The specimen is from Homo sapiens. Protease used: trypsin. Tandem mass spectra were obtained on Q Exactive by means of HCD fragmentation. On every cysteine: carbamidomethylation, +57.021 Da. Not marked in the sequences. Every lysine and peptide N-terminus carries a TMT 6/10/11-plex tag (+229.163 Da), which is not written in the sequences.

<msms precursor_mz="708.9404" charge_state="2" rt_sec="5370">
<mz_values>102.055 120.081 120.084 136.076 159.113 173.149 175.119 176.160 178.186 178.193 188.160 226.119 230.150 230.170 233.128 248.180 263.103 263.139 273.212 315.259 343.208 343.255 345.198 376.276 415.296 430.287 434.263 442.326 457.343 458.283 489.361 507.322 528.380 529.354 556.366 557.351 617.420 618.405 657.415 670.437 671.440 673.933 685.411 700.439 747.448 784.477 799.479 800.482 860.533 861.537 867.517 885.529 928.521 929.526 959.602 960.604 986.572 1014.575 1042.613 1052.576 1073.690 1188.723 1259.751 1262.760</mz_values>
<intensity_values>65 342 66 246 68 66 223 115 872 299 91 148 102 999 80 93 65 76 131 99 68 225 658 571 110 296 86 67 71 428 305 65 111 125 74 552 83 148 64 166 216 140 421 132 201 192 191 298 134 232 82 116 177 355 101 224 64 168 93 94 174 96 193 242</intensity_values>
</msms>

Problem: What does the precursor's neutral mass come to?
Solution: The neutral mass is 1415.866 Da, from (m/z − 1.00728) × 2.

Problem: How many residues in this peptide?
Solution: The peptide has 8 residues.

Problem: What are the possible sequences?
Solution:
  DIVLEEIK, 99%

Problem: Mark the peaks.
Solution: 376.28 y1, 489.36 y2, 618.41 y3, 747.45 y4, 860.53 y5, 959.60 y6, 345.20 b1, 458.28 b2, 557.35 b3, 670.44 b4, 799.48 b5, 928.52 b6, 430.29 a2, 529.35 a3, 102.06 immonium E, 230.17 intact tag

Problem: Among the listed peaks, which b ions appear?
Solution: b1, b2, b3, b4, b5 and b6.